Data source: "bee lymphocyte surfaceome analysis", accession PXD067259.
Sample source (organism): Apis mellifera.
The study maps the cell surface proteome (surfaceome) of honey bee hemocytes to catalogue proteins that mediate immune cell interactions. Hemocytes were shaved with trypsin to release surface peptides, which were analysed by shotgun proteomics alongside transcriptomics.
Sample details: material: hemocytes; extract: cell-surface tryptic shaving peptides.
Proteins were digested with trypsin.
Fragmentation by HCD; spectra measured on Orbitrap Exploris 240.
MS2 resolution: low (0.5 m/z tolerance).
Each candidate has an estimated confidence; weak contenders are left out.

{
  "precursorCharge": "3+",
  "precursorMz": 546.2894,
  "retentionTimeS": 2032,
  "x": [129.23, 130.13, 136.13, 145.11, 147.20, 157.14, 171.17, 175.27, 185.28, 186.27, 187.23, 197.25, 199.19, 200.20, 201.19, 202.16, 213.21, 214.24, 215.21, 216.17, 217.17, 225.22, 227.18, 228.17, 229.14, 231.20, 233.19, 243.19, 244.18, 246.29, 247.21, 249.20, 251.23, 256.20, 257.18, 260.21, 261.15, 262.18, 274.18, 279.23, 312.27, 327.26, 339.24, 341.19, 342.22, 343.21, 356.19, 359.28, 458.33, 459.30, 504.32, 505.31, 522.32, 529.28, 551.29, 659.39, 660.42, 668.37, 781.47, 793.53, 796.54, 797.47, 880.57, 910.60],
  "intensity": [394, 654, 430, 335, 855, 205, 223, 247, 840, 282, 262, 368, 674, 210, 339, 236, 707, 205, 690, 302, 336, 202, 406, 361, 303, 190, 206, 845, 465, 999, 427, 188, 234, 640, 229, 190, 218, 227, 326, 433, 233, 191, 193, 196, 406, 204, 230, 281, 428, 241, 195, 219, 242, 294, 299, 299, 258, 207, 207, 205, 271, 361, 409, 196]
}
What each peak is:
147.20 y(1)+
246.29 y(2)+
458.33 y(4)+
659.39 y(6)+
796.54 y(7)+
145.11 b(2)+
274.18 b(3)+
256.20 b(3)-H2O+
359.28 a(4)+
Rank 1: GSEILEVLHSNPDVK, confident, 99%
Calculated mass: 1635.8468 Da
Precursor error: -0.3 ppm
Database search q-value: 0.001
Taxon: Apis mellifera
Order not fixed by the main ion series: G1-S2, I4-L8, S10-N11, P12-D13